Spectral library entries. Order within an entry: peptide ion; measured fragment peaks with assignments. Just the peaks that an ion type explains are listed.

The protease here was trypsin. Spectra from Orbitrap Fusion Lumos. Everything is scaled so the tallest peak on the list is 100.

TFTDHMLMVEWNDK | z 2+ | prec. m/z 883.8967
221.128 100% a2
846.379 81% b7
733.295 74% b6
376.181 71% y3
562.260 69% y4
262.139 67% y2
1034.495 58% y8
977.418 58% b8
602.255 54% b5
159.091 52% W immonium
691.300 49% y5
574.261 48% y9-H2O++
1165.532 43% y9
1205.529 42% b10
921.412 41% y7
110.071 41% H immonium
147.113 39% y1
359.156 39% y3-NH3
1076.489 37% b9
249.123 34% b2
129.102 34% y1-H2O
790.370 32% y6
828.371 29% b7-H2O
1766.785 28% precursor
130.086 24% y1-NH3
354.139 23% internal TDH
545.237 21% y4-NH3
673.289 20% y5-H2O
485.179 19% internal TDHM
253.092 19% internal DH
1302.598 18% y10
269.106 17% internal HM
705.305 17% a6
715.282 15% b6-H2O
959.412 15% b8-H2O
384.132 14% internal DHM
120.081 12% F immonium
818.387 11% a7
497.218 11% internal DHML
1417.619 10% y11
336.130 10% internal TDH-H2O
298.118 10% internal EW-H2O
382.190 9% internal HML
1518.679 9% y12
244.129 8% y2-H2O
225.098 8% internal DH-CO
416.156 8% internal WND
513.230 8% internal HMLM
1500.651 7% y12-H2O
584.247 7% b5-H2O
301.129 7% internal WN
230.077 6% internal ND
288.133 6% internal EW-CO
501.205 5% internal FTDH
231.116 5% internal MV
229.117 5% internal VE
316.127 5% internal EW
1187.522 5% b10-H2O
709.314 5% y11++
904.391 5% y7-NH3
465.199 4% b4
Posterior probability: 99%